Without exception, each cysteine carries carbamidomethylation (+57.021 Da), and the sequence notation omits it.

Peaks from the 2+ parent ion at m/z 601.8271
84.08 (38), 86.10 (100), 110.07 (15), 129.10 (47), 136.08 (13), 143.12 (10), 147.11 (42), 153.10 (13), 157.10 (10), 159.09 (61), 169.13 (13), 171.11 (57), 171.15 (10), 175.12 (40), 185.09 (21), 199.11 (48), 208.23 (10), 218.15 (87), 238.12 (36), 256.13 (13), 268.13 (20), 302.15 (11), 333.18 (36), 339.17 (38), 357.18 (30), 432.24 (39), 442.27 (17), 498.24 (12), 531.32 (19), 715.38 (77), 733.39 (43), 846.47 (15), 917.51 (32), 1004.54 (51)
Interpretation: VADALRVSSER
Chance of being right: 0.98
PTMs: none
Formula: C49H87N17O18
Calculated monoisotopic mass: 1201.6415 Da
Explained intensity: 42%
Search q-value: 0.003
Order taken from the database: V1-A2, R6-E10
Marked peaks: {"86.10": "imm L/I", "715.38": "y6-H2O", "171.11": "b2", "733.39": "y6", "175.12": "y1", "339.17": "b4-H2O", "917.51": "y8", "357.18": "b4", "268.13": "b3-H2O", "846.47": "y7", "153.10": "b2-H2O", "143.12": "a2"}

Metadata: In terms of species, the sample is from Microbacterium sp. Conditions of this sample: strain: HG3. Peptides were generated by digestion with trypsin. Analysis was carried out on Q Exactive HF.